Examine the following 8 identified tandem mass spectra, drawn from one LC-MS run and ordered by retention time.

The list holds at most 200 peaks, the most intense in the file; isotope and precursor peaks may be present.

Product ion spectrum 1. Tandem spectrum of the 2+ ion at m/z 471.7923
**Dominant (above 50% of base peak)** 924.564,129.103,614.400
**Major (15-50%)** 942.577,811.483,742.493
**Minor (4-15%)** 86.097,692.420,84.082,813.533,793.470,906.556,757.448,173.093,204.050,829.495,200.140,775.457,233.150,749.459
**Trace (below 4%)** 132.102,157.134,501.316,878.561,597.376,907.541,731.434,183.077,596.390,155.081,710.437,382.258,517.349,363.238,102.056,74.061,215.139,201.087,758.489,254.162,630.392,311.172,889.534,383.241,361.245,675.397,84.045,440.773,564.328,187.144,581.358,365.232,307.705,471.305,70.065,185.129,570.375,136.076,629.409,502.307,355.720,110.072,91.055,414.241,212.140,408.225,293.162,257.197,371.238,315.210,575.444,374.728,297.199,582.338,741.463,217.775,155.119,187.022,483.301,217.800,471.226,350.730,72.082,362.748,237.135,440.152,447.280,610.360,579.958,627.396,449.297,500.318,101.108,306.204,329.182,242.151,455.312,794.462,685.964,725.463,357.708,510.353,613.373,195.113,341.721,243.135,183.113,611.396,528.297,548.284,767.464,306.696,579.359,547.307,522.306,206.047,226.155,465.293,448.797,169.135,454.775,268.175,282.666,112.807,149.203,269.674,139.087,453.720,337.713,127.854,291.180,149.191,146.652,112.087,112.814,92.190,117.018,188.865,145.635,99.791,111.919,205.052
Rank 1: EAKPRKTL [near certain]
Fragment matches:
70.07 immonium P
74.06 immonium T
84.05 immonium E-H2O
84.08 immonium K-NH3
86.10 immonium L/I
101.11 immonium K
102.06 a1
112.09 immonium R-NH3
132.10 y1
173.09 a2
183.08 b2-H2O
201.09 b2
215.14 y2-H2O
233.15 y2
282.67 b5-H2O++
307.71 y5++
311.17 b3-H2O
329.18 b3
355.72 b6++
361.25 y3
362.75 y6-H2O++
363.24 y6-NH3++
382.26 internal-KPR
408.23 b4-H2O
500.32 y4-NH3
510.35 internal-KPRK
517.35 y4
564.33 b5-H2O
582.34 b5
596.39 y5-H2O
597.38 y5-NH3
614.40 y5
692.42 b6-H2O
710.44 b6
725.46 y6-NH3
742.49 y6
793.47 b7-H2O
794.46 b7-NH3
811.48 b7
813.53 y7
942.58 prec

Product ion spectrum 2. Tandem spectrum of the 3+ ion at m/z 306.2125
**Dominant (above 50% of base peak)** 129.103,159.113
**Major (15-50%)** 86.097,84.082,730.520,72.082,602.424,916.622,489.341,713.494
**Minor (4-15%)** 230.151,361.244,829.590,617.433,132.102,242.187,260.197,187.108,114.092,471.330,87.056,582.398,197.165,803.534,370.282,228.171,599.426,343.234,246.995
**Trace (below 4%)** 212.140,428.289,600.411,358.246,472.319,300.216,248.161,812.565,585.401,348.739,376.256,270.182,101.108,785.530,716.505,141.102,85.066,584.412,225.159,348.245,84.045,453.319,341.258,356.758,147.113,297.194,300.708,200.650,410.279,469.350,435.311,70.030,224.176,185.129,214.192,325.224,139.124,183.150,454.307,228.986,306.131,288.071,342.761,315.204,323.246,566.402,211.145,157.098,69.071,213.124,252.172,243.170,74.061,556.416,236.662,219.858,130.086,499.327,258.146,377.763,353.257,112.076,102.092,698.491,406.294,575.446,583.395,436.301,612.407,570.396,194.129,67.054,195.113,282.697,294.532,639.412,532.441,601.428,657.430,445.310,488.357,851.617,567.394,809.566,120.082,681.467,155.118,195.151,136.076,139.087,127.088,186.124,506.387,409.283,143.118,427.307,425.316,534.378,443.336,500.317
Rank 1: SVKIKTKL [near certain]
Fragment matches:
72.08 immonium V
74.06 immonium T
84.08 immonium K-NH3
86.10 immonium L/I
101.11 immonium K
114.09 y1-H2O
132.10 y1
159.11 a2
187.11 b2
212.14 internal-KT-H2O
228.17 internal-VK
230.15 internal-KT
236.66 y4-NH3++
242.19 y2-H2O
243.17 y2-NH3
260.20 y2
270.18 b5-NH3++
297.19 b3-H2O
315.20 b3
341.26 internal-VKI
343.23 y3-H2O
356.76 y6-H2O++
358.25 internal-KTK
361.24 y3
370.28 internal-KIK
406.29 y7-H2O++
410.28 b4-H2O
428.29 b4
469.35 internal-VKIK
471.33 y4-H2O
472.32 y4-NH3
489.34 y4
584.41 y5-H2O
585.40 y5-NH3
602.42 y5
657.43 b6
713.49 y6-NH3
730.52 y6
785.53 b7
812.57 y7-NH3
829.59 y7
916.62 prec

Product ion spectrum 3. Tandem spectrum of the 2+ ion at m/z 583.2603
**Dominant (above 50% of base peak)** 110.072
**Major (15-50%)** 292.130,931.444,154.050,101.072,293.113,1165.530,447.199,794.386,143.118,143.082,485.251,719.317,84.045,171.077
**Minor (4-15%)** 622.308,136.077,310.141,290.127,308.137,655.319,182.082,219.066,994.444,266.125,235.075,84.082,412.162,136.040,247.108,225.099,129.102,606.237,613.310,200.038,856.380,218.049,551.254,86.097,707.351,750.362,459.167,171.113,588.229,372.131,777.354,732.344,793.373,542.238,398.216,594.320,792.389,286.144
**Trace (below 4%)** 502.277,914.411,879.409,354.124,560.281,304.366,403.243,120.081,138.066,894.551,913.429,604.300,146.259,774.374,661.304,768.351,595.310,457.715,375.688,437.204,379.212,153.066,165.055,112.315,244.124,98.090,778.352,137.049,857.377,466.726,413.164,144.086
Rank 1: SM(ox)HSFLHQY [near certain]
Fragment matches:
84.05 immonium Q-NH3
86.10 immonium L/I
101.07 immonium Q
110.07 immonium H
120.08 immonium F
136.08 immonium Y
171.08 b2-CH4SO
182.08 y1
225.10 internal-HS
235.08 b2
266.13 internal-HQ
292.13 y2-H2O
293.11 y2-NH3
308.14 b3-CH4SO
310.14 y2
354.12 b3-H2O
372.13 b3
379.21 internal-LHQ
447.20 y3
457.72 y7-NH3++
459.17 b4
485.25 internal-HSFL
542.24 b5-CH4SO
560.28 y4
588.23 b5-H2O
606.24 b5
655.32 b6-CH4SO
707.35 y5
719.32 b6
777.35 y6-NH3
778.35 y6-NH3 M+1
794.39 y6
856.38 b7
857.38 b7 M+1
913.43 y7-H2O
914.41 y7-NH3
931.44 y7
Likely co-fragmented peptide: AVDFAERHGY (2+), giving b2 171.11, y5 661.30, y6 732.34, y7 879.41, y8 994.44

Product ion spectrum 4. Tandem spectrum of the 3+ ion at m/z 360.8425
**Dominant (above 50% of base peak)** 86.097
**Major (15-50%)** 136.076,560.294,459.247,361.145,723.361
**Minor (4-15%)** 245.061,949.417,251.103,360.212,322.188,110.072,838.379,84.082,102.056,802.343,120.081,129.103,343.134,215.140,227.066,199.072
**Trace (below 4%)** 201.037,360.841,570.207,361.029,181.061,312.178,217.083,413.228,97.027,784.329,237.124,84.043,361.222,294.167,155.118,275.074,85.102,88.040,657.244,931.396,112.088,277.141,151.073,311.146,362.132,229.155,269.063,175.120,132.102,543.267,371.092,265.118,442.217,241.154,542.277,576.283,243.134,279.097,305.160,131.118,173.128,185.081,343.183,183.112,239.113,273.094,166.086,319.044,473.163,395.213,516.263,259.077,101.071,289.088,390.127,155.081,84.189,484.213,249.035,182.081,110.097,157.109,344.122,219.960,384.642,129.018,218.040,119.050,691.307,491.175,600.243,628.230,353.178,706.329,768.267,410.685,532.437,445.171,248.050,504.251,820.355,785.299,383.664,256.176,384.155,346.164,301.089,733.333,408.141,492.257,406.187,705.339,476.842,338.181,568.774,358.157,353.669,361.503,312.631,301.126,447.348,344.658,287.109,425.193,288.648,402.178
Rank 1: IEDYTHRF [very likely]
Fragment matches:
86.10 immonium L/I
88.04 immonium D
102.06 immonium E
110.07 immonium H
112.09 immonium R-NH3
120.08 immonium F
136.08 immonium Y
166.09 y1
215.14 a2
237.12 internal-YT-CO
239.11 internal-TH
243.13 b2
251.10 internal-DY-CO
265.12 internal-YT
279.10 internal-DY
294.17 internal-HR
305.16 y2-NH3
322.19 y2
353.18 y5-H2O++
353.67 y5-NH3++
358.16 b3
360.84 prec+++
390.13 internal-EDY-H2O
395.21 internal-THR
402.18 internal-YTH
408.14 internal-EDY
442.22 y3-NH3
459.25 y3
484.21 y7++
542.28 y4-H2O
543.27 y4-NH3
560.29 y4
706.33 y5-NH3
723.36 y5
838.38 y6
949.42 y7-H2O

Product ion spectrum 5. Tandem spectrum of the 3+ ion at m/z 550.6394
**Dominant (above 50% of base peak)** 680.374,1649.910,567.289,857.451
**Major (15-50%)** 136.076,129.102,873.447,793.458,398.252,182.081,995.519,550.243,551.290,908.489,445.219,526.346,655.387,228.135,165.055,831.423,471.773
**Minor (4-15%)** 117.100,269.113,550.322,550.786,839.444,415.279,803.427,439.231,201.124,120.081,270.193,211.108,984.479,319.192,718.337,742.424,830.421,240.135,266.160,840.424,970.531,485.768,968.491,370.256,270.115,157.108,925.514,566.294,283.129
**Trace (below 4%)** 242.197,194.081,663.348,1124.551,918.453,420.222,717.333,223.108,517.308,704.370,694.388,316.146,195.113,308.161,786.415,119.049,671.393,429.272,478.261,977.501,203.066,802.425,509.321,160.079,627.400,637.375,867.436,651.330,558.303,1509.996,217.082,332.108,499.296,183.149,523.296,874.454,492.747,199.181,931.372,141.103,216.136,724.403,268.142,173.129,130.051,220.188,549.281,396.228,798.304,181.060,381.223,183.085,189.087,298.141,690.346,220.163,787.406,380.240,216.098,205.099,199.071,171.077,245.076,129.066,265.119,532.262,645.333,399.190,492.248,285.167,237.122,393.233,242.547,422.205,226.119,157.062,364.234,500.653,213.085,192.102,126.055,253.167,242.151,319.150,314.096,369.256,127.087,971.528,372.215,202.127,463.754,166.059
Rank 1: RLQKESDILQRTY [near certain]
Fragment matches:
127.09 b2-NH3++
136.08 immonium Y
182.08 y1
183.09 y1 M+1
189.09 internal-ES-CO
199.07 internal-ES-H2O
203.07 internal-SD
217.08 internal-ES
242.15 internal-LQ
242.20 a2
253.17 b2-NH3
265.12 y2-H2O
270.19 b2
283.13 y2
285.17 internal-QR
319.19 b5-H2O++
332.11 internal-ESD
370.26 a3
380.24 b3-H2O
381.22 b3-NH3
398.25 b3
420.22 b7-H2O++
422.21 y3-NH3
439.23 y3
485.77 b8++
499.30 internal-LQRT
509.32 b4-NH3
526.35 b4
549.28 y4-H2O
567.29 y4
637.38 b5-H2O
655.39 b5
663.35 y5-NH3
680.37 y5
742.42 b6
793.46 y6
839.44 b7-H2O
840.42 b7-NH3
857.45 b7
908.49 y7
970.53 b8
971.53 b8 M+1
977.50 y8-H2O
995.52 y8
1124.55 y9
1649.91 prec

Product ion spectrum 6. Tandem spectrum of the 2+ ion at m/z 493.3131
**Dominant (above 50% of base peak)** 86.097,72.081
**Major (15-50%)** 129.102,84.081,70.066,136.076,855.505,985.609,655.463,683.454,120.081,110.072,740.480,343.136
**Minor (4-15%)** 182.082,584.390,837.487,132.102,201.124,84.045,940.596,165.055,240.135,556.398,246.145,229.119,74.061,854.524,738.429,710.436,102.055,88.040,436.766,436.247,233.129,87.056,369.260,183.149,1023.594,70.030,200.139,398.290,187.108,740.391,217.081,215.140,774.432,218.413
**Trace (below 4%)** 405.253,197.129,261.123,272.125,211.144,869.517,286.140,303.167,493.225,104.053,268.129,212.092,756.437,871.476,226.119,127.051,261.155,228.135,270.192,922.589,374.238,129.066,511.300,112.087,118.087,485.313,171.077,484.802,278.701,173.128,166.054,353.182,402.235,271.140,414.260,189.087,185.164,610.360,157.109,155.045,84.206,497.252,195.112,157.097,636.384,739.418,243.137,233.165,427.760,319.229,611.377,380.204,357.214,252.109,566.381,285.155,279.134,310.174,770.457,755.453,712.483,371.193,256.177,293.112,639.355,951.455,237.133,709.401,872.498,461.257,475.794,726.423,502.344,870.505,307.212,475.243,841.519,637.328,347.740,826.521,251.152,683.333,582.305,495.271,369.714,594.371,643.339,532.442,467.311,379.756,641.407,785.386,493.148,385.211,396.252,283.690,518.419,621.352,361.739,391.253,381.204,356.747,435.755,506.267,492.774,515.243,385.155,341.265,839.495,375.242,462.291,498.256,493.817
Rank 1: RLKSVVGNL [near certain]
Fragment matches:
72.08 immonium V
84.08 immonium K-NH3
86.10 immonium L/I
87.06 immonium N
112.09 immonium R-NH3
132.10 y1
228.14 y2-H2O
229.12 y2-NH3
246.15 y2
270.19 b2
271.14 internal-VGN
283.69 b5-H2O++
285.16 y3-H2O
286.14 y3-NH3
303.17 y3
361.74 b7-H2O++
385.21 y4-NH3
398.29 b3
402.24 y4
427.76 b8++
467.31 b4-H2O
484.80 prec-NH3++
485.31 b4
556.40 a5
566.38 b5-H2O
584.39 b5
655.46 a6
683.45 b6
712.48 a7
740.48 b7
826.52 a8
837.49 b8-NH3
854.52 b8

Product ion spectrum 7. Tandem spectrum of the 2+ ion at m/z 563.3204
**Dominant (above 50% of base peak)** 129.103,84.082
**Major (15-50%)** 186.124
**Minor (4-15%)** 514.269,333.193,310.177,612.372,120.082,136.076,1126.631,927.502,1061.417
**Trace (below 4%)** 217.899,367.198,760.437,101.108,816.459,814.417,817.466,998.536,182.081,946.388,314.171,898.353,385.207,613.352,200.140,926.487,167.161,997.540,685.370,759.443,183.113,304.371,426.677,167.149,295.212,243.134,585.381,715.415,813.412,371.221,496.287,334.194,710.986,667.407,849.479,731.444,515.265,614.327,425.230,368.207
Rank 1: KALEAVFGKY [near certain]
Fragment matches:
84.08 immonium K-NH3
101.11 a1
120.08 immonium F
136.08 immonium Y
182.08 y1
183.11 b2-NH3
200.14 b2
295.21 b3-H2O
310.18 y2
367.20 y3
371.22 b7-H2O++
514.27 y4
612.37 b6
731.44 a7
759.44 b7
813.41 y7
816.46 b8
817.47 b8 M+1
926.49 y8
997.54 y9

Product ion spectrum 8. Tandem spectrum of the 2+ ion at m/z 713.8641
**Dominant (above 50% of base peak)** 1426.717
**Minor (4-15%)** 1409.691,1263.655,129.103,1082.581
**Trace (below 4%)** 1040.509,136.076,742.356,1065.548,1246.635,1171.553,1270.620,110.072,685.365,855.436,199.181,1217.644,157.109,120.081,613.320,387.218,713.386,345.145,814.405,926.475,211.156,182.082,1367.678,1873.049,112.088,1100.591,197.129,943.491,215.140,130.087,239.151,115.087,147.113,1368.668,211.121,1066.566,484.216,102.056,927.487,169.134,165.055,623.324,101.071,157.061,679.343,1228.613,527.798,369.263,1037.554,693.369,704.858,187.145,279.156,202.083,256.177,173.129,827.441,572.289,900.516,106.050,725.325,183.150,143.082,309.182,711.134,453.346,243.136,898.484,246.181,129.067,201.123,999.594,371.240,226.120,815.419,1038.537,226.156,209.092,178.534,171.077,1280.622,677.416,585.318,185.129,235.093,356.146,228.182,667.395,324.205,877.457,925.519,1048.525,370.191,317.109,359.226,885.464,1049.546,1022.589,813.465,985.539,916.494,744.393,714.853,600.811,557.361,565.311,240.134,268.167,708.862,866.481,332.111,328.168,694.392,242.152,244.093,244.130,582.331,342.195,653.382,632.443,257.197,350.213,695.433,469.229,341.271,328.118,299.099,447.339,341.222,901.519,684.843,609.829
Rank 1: RVMPEEIARYY [very likely]
Fragment matches:
102.06 immonium E
112.09 immonium R-NH3
136.08 immonium Y
182.08 y1
228.18 a2
239.15 b2-NH3
256.18 b2
345.15 y2
359.23 a3
370.19 b3-NH3
387.22 b3
484.22 y3-NH3
572.29 y4
585.32 a5
613.32 b5
623.32 b10++
685.37 y5
704.86 prec-H2O++
725.33 b6-NH3
742.36 b6
814.41 y6
855.44 b7
898.48 a8
926.48 b8
1040.51 y8
1065.55 b9-NH3
1082.58 b9
1171.55 y9
1228.61 b10-NH3
1270.62 y10
1426.72 prec

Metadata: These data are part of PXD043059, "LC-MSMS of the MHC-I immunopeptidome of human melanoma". The analysed material came from Homo sapiens. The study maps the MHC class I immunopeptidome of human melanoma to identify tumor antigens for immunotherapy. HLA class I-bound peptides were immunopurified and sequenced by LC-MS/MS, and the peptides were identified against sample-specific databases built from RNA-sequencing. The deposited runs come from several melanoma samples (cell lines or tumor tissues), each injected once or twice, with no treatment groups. Experimental condition: extract: MHC class I immunoprecipitated peptides. No protease step here; the peptides were measured undigested. Mass spectrometer used: orbitrap.